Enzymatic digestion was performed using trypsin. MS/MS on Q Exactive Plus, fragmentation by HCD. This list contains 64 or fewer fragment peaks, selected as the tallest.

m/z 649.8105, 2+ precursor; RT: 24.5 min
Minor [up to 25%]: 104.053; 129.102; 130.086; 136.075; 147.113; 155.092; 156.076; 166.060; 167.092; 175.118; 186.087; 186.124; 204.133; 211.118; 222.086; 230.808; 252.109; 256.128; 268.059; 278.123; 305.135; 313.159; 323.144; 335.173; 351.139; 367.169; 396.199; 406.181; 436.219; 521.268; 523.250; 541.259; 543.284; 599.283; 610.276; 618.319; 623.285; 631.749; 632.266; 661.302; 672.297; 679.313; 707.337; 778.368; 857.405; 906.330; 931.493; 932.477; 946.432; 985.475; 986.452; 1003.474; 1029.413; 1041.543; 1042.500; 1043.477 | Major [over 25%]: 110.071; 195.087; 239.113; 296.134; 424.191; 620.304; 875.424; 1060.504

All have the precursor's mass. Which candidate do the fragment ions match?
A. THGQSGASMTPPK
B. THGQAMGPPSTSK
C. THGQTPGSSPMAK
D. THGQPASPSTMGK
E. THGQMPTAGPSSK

Choice D, THGQPASPSTMGK. The b and y ion matches total 8 for A, 8 for B, 10 for C, 16 for D and 8 for E.

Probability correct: 0.99
Annotation:
y9	875.424
b2	239.113
y11	1060.504
immonium H	110.071
b4	424.191
b3	296.134
y6	620.304
internal HG	195.087
y7	707.337
y2	204.133
y1-H2O	129.102
internal HG-CO	167.092
y3	335.173
a4	396.199
y1	147.113
b3-H2O	278.123
y10-NH3	986.452
a2	211.118
y9-H2O	857.405
y12(2+)	599.283
internal PAS	256.128
b7-H2O	661.302
y1-NH3	130.086
b7	679.313
b10-H2O	946.432
y4	436.219
y10	1003.474
internal HGQ	323.144
y5	523.250
y8	778.368
y2-H2O	186.124
y11-H2O	1042.500
y11-NH3	1043.477
internal PASPST	541.259
y10-H2O	985.475
b4-H2O	406.181
immonium M	104.053
internal GQ	186.087